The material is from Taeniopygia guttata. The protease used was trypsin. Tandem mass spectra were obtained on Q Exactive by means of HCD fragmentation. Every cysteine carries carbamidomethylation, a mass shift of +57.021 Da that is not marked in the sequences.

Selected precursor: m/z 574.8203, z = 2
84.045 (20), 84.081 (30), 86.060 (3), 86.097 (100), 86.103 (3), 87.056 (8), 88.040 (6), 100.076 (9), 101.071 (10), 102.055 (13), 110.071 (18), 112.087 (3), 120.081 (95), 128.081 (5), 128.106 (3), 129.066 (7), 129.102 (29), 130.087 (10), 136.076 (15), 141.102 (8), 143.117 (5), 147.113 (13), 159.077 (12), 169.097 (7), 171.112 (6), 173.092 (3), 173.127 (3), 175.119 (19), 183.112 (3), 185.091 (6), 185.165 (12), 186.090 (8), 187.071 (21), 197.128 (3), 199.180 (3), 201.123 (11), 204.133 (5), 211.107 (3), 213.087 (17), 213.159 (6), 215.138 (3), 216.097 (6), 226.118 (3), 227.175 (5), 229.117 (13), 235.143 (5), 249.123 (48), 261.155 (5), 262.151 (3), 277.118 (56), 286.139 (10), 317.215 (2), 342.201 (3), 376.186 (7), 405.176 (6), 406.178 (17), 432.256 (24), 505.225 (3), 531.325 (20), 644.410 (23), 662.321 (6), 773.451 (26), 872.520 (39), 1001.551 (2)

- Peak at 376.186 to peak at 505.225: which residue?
  Between the peaks lies a gap of 129.039, matching glutamate (E), for which the residue mass is 129.043.

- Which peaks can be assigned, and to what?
  175.119 y1 +R
262.151 y2 +S
432.256 y4 +GL
531.325 y5 +V
644.410 y6 +L
773.451 y7 +E
872.520 y8 +V
277.118 b2 +FE
376.186 b3 +V
505.225 b4 +E
249.123 a2
143.117 internal-GL-CO
171.112 internal-GL
173.127 internal-LS-CO
183.112 internal-LS-H2O
185.165 internal-LV-CO
201.123 internal-LS
211.107 internal-EV-H2O
213.159 internal-LV
229.117 internal-EV
342.201 internal-VEL
84.045 E-H2O immonium
86.097 L/I immonium
102.055 E immonium
112.087 R-NH3 immonium
120.081 F immonium

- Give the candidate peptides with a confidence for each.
  FEVELVGLSR 0.99

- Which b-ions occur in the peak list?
  b2, b3 and b4.

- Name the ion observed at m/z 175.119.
  m/z 175.119 is labelled y1, which refers to the last residue (R), charge 1+.

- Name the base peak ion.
  The peak at m/z 86.097 is the ion L/I immonium, which here means the immonium ion of leucine or isoleucine.